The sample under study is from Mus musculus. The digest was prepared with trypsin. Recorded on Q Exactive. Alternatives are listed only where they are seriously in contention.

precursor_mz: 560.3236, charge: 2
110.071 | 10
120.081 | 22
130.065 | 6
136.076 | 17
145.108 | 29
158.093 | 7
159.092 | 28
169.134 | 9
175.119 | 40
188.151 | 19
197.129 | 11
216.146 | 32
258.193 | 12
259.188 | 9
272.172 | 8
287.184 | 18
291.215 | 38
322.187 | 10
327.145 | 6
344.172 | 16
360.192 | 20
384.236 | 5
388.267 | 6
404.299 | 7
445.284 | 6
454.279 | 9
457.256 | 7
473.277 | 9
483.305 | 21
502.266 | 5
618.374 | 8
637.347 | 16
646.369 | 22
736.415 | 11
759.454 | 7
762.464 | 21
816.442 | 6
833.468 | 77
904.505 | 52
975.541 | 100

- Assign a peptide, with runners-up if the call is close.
  (itraq4)-AAPVYLWR - 99%

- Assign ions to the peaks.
  175.119: y1, 637.347: y4, 736.415: y5, 833.468: y6, 904.505: y7, 216.146: b1, 287.184: b2, 384.236: b3, 483.305: b4, 646.369: b5, 759.454: b6, 158.093: y1-NH3, 344.172: y2-NH3, 457.256: y3-NH3, 816.442: y6-NH3, 188.151: a1, 259.188: a2, 618.374: a5, 169.134: int. PV-CO, 197.129: int. PV, 360.192: int. PVY, 473.277: int. PVYL, 136.076: immonium Y, 159.092: immonium W, 145.108: tag ion